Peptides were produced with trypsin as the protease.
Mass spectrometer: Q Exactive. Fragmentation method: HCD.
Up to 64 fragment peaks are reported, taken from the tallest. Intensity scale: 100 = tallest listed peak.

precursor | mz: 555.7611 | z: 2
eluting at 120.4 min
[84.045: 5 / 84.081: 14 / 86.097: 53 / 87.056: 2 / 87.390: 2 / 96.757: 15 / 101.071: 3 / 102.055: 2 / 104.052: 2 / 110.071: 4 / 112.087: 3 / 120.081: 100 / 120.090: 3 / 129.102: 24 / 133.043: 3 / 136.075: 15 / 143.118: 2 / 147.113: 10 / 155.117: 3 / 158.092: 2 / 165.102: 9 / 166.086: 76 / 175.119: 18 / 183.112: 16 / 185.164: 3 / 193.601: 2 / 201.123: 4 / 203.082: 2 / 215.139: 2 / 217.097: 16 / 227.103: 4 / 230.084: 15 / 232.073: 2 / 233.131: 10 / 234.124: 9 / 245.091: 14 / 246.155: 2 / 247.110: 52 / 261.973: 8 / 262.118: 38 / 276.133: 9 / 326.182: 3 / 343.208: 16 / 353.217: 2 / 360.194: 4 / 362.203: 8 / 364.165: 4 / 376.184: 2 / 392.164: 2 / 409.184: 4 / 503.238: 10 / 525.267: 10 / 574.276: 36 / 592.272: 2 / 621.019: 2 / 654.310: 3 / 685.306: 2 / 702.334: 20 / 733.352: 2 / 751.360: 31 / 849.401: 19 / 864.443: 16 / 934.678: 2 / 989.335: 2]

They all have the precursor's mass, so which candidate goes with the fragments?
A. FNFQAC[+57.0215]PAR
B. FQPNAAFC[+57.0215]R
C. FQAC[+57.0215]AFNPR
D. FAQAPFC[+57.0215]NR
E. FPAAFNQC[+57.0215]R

Answer: A, FNFQAC[+57.0215]PAR. How many b and y ions does each candidate match? 9 for A, 2 for B, 2 for C, 1 for D and 1 for E.

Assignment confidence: confident, 99%
Ions assigned:
- 84.045: immonium Q-NH3
- 87.056: immonium N
- 101.071: immonium Q
- 112.087: immonium R-NH3
- 120.081: immonium F
- 133.043: immonium C(cam)
- 158.092: y1-NH3
- 175.119: y1
- 234.124: a2
- 245.091: b2-NH3
- 246.155: y2
- 262.118: b2
- 326.182: y3-NH3
- 343.208: y3
- 392.164: b3-NH3
- 409.184: b3
- 503.238: y4
- 574.276: y5
- 685.306: y6-NH3
- 702.334: y6
- 849.401: y7
Looks chimeric with: VM[+15.9949]LPEYGGTK (2+), giving y1 147.113, b2 247.110, b3 360.194, y4 362.203, y5 525.267, y6 654.310, y7 751.360, y8 864.443